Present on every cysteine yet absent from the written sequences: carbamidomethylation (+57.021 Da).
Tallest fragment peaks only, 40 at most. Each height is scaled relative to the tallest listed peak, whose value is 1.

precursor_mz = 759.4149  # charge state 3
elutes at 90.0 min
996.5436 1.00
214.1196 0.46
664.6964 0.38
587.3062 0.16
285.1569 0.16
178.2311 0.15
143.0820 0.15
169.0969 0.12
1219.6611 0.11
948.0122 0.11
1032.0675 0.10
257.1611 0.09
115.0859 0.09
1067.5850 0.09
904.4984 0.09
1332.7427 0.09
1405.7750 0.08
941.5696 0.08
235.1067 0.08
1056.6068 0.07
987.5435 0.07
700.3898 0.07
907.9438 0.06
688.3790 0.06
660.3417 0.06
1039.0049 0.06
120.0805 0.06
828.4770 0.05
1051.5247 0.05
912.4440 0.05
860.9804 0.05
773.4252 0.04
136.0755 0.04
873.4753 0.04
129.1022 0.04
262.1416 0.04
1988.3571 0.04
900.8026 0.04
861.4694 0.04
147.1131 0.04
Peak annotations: 115.0859 = a2, 120.0805 = imm. F, 129.1022 = y1-H2O, 136.0755 = imm. Y, 143.0820 = b2, 147.1131 = y1, 169.0969 = int AP, 214.1196 = b3, 235.1067 = int SF, 257.1611 = a4, 262.1416 = y2, 285.1569 = b4, 587.3062 = y5, 660.3417 = int PSSFQL, 688.3790 = y18³⁺, 700.3898 = y6, 828.4770 = y7, 860.9804 = y14²⁺, 904.4984 = y15²⁺, 941.5696 = y8, 948.0122 = y16²⁺, 987.5435 = y17-H2O²⁺, 996.5436 = y17²⁺, 1032.0675 = y18²⁺, 1056.6068 = y9, 1067.5850 = y19²⁺, 1219.6611 = y10, 1332.7427 = y11
Suggested sequence: AAAAPSSFQLLYDLKLPVEDK
Certainty: high
Other candidates: none found
Precursor error: +5.6 ppm; Explained intensity: 78%; Cleavages seen: 15 of 20

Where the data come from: Digestion protease: trypsin. Spectra were acquired by HCD fragmentation; the instrument was Orbitrap Fusion Lumos.